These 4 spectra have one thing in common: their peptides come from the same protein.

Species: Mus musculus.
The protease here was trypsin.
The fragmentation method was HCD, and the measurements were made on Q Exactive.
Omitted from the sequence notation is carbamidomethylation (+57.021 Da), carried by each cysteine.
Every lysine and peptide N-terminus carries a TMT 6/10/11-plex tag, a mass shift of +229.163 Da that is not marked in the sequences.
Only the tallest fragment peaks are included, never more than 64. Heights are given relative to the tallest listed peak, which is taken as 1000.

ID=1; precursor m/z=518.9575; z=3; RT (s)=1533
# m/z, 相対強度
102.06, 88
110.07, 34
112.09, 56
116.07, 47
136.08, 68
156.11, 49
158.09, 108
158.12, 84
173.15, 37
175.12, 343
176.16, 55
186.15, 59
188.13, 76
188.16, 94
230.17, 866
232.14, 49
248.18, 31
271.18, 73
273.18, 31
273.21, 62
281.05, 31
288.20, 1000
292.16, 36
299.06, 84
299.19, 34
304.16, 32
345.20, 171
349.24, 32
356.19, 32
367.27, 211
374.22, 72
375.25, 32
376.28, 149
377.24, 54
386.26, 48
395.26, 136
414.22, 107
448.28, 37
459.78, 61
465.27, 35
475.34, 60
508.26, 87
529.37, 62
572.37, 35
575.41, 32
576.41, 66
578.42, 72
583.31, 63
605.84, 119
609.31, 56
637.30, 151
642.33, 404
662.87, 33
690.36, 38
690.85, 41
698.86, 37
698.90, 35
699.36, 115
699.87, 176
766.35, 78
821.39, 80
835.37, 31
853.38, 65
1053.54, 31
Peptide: DYEESIKGR
Confidence: 99%
Peak assignments:
whole tag: 230.17
y_1: 175.12
b_1: 345.20
b_3: 637.30
y_5(2+): 395.26
y_8(2+): 605.84
y_1-NH3: 158.09
immonium E: 102.06
b_2: 508.26
b_4: 766.35
immonium Y: 136.08
b_5: 853.38
y_6(2+): 459.78
immonium R-NH3: 112.09
a_3: 609.31
y_2: 232.14
y_5-H2O(2+): 386.26
y_3-NH3: 572.37
b_5-H2O: 835.37

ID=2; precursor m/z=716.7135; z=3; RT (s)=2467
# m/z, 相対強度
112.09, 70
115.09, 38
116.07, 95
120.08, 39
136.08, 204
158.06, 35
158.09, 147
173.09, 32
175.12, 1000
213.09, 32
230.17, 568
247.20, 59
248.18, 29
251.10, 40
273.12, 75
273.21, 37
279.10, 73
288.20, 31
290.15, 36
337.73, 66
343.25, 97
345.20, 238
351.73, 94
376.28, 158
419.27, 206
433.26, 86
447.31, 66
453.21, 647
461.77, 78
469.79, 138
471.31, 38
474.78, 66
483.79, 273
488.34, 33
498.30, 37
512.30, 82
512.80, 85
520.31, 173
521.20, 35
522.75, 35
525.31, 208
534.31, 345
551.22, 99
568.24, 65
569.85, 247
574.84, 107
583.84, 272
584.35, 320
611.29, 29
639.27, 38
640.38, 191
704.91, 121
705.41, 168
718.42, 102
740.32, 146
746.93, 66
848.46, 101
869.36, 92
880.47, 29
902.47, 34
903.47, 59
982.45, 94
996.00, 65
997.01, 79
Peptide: DKYTTVLETADYDR
Confidence: 99%
Peak assignments:
y_1: 175.12
y_3: 453.21
whole tag: 230.17
b_5(2+): 534.31
b_6(2+)+i: 584.35
b_4(2+): 483.79
b_6(2+): 583.84
b_1: 345.20
b_5-H2O(2+): 525.31
immonium Y: 136.08
b_7(2+): 640.38
b_8(2+)+i: 705.41
y_1-NH3: 158.09
y_6: 740.32
b_8(2+): 704.91
b_6-H2O(2+): 574.84
b_11(2+): 848.46
b_2(2+): 351.73
y_8: 982.45
y_7: 869.36
b_3(2+): 433.26
y_2-NH3: 273.12
internal DY: 279.10
immonium R-NH3: 112.09
b_4-H2O(2+): 474.78
y_4: 568.24
internal DY-CO: 251.10
y_5: 639.27
y_2: 290.15
y_13(2+): 902.47
internal TA: 173.09

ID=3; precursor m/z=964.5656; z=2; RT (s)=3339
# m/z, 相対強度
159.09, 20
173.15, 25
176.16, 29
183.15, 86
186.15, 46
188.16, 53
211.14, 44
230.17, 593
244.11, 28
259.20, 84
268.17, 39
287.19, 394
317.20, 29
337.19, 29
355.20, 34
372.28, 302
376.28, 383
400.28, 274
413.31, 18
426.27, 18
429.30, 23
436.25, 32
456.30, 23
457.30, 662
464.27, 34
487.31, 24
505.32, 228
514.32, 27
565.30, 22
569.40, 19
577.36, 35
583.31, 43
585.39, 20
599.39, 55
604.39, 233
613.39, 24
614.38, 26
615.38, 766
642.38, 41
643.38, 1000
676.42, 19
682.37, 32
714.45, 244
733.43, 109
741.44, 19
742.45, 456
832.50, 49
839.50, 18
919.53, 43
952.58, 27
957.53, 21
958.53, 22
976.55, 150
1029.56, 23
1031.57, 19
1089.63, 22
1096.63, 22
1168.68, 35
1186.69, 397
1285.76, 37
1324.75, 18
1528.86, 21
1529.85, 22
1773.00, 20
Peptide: GIGWVPIGSVEVEK
Confidence: 98%
Peak assignments:
b_4: 643.38
a_4: 615.38
b_3: 457.30
whole tag: 230.17
b_5: 742.45
y_9: 1186.69
b_1: 287.19
y_1: 376.28
a_2: 372.28
b_2: 400.28
a_5: 714.45
y_3: 604.39
y_2: 505.32
y_7: 976.55
y_4: 733.43
internal PI-CO: 183.15
a_1: 259.20
y_5: 832.50
internal PI: 211.14
y_6: 919.53
internal PIGSVE: 583.31
internal PIG: 268.17
y_10: 1285.76
y_9-H2O: 1168.68
internal PIGS: 355.20
internal GW: 244.11
b_7: 952.58
y_2-H2O: 487.31
a_3: 429.30
y_7-H2O: 958.53
y_12+i: 1529.85
b_9: 1096.63
y_8: 1089.63
y_12: 1528.86
immonium W: 159.09
b_6: 839.50
b_11: 1324.75

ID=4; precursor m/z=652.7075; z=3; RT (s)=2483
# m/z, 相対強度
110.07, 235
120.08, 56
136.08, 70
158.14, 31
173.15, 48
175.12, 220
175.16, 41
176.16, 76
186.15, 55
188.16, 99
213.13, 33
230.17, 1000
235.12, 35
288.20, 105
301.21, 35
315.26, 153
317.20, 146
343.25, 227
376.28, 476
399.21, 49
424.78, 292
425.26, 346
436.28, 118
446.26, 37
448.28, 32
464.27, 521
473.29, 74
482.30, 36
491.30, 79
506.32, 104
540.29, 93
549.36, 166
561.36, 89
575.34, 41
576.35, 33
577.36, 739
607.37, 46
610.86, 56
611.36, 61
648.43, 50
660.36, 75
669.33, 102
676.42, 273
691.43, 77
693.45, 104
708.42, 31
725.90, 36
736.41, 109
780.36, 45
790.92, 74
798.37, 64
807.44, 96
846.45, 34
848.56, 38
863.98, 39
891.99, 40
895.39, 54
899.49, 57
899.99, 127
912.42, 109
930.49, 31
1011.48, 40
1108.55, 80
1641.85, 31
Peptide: LYTEAWDKDK
Confidence: 99%
Peak assignments:
whole tag: 230.17
y_1: 376.28
y_3(2+): 424.78
b_1: 343.25
a_1: 315.26
b_4: 736.41
b_2: 506.32
b_5: 807.44
b_7: 1108.55
y_2: 491.30
b_9(2+): 790.92
y_2-H2O: 473.29
immonium Y: 136.08
y_6(2+)+i: 611.36
y_6(2+): 610.86
b_3: 607.37
y_5(2+): 575.34
y_3: 848.56
y_8(2+): 725.90
y_4(2+): 482.30
a_4: 708.42

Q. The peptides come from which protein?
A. Nebulin (Neb, A0A571BF58).